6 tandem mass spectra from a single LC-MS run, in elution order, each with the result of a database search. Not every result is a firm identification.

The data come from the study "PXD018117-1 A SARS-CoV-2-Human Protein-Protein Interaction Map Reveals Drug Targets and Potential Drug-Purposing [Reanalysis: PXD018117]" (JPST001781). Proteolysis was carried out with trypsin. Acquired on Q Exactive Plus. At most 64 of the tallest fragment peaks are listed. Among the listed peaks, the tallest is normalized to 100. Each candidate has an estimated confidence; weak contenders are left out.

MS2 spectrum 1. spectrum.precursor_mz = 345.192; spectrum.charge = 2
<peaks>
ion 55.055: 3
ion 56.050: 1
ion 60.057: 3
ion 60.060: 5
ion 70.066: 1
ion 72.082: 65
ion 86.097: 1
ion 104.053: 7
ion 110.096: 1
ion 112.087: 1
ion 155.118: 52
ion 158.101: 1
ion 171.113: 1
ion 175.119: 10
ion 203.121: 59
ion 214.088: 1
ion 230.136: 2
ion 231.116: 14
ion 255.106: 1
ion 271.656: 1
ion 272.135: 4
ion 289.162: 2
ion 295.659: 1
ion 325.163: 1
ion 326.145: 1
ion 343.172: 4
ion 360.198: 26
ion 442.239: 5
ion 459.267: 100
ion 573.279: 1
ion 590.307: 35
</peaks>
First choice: VMAAAAR
Confidence: 35%
Fragment assignments:
72.082: imm. V
104.053: imm. M
112.087: imm. R-NH3
175.119: y1
203.121: a2
230.136: y5²⁺
231.116: b2
295.659: y6²⁺
442.239: y5-NH3
459.267: y5
573.279: y6-NH3
590.307: y6

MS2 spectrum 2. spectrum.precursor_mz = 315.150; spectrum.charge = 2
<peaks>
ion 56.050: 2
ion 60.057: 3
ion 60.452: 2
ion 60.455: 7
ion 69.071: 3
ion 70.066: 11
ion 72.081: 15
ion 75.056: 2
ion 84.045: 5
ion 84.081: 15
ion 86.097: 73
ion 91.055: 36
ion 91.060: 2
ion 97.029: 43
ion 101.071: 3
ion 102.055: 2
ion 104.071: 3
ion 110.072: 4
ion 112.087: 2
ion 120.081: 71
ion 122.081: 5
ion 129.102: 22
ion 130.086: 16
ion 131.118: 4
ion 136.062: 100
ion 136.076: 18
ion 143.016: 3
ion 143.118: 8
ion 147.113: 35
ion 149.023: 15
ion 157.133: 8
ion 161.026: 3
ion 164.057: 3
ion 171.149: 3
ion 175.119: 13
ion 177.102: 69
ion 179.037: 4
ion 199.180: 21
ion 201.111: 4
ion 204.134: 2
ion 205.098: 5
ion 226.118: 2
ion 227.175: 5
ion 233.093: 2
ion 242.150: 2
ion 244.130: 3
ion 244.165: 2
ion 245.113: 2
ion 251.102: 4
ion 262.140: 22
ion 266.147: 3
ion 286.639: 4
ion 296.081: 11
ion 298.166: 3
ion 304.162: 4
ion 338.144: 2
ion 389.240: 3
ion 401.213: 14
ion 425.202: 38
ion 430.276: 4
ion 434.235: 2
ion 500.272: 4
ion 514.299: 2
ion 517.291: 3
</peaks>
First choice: no reliable match

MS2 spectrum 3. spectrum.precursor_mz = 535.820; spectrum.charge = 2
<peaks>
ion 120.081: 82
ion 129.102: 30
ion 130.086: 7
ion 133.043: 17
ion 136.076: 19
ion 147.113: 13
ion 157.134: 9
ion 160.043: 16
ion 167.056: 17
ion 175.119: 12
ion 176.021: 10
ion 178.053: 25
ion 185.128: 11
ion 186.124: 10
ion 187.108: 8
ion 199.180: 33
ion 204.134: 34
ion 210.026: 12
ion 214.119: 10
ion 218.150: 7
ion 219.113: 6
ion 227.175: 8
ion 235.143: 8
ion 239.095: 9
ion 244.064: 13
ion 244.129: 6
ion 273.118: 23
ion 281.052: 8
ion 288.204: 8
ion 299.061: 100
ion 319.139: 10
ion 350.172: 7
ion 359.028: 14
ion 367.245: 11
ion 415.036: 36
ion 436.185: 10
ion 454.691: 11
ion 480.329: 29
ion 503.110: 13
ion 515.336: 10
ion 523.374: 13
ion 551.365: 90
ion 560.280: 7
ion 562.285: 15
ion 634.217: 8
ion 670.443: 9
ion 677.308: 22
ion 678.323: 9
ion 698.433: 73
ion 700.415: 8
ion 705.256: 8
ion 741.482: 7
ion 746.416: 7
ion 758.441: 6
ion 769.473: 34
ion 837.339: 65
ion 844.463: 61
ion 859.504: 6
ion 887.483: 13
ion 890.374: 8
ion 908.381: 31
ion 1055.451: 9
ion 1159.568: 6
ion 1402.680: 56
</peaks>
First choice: no reliable match

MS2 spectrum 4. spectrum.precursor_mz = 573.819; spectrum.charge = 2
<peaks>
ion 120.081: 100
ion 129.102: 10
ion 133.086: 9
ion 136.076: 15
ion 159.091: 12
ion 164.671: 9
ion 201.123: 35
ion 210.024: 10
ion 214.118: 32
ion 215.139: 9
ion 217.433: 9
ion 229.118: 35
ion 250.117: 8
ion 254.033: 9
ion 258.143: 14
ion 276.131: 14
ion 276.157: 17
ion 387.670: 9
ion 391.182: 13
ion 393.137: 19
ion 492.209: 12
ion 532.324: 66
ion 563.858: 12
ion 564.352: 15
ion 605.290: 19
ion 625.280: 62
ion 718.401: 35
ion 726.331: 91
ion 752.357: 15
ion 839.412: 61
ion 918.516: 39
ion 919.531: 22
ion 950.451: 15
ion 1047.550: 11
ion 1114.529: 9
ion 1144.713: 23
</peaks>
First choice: VESLWPIFR
Confidence: 75%
Fragment assignments:
120.081: imm. F
159.091: imm. W
201.123: a2
229.118: b2
532.324: y4
718.401: y5
918.516: y7
1047.550: y8

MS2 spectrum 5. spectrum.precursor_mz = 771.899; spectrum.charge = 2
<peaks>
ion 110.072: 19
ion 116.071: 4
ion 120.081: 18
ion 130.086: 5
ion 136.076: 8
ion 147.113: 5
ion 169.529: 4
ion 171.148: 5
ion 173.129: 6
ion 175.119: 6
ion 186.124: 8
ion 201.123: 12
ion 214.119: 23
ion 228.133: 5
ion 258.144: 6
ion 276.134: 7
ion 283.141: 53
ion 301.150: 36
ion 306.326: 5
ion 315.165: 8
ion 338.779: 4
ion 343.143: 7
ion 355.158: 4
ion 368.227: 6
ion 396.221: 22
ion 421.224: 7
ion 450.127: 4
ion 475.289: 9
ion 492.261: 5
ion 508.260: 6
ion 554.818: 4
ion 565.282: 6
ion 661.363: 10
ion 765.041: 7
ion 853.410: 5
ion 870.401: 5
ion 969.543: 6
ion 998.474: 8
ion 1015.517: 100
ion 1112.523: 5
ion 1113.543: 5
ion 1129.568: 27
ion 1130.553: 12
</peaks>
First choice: unassigned

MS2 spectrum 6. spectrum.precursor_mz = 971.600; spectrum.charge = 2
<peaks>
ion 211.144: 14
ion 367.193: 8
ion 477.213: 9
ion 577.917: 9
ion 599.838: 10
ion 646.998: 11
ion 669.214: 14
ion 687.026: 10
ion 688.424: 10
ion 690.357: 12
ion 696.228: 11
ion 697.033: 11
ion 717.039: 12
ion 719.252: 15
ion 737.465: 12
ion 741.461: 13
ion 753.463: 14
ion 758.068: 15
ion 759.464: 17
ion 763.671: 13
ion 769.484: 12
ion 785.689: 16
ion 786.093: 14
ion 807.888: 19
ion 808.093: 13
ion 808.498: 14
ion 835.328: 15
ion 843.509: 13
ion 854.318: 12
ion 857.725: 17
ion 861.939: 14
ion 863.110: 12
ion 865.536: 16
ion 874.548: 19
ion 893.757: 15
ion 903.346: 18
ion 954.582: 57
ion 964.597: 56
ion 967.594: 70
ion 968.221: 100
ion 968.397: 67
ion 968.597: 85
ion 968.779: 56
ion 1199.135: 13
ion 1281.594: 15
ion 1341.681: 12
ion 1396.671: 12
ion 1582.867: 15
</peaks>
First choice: none found